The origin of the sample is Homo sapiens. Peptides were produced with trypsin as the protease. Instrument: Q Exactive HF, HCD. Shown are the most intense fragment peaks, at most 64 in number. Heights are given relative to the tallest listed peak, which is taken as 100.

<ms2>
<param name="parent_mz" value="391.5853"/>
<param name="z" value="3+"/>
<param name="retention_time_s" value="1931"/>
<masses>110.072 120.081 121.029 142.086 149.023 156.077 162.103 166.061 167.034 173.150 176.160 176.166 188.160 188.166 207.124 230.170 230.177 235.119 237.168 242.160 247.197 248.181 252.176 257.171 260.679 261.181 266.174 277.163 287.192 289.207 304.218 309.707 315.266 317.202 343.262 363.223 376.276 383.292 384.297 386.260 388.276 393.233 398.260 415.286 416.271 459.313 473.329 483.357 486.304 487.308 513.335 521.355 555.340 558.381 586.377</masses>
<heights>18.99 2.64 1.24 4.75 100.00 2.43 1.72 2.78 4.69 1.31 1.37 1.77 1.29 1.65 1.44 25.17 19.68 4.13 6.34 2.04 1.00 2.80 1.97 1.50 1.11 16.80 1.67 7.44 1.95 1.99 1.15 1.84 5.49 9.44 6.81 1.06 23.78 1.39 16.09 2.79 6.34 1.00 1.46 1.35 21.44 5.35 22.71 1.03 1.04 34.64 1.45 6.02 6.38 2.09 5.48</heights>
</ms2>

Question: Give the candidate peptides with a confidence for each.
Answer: (tmt)-SVAVNPK(tmt)
Probability correct: 98%
Not ruled out: none in contention

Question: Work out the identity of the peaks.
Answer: intact tag at 230.170, y2++ at 237.168, a1 at 289.207, b1 at 317.202, y1 at 376.276, a2 at 388.276, b2-H2O at 398.260, b2 at 416.271, a3 at 459.313, y2 at 473.329, b3 at 487.308, a4 at 558.381, b4 at 586.377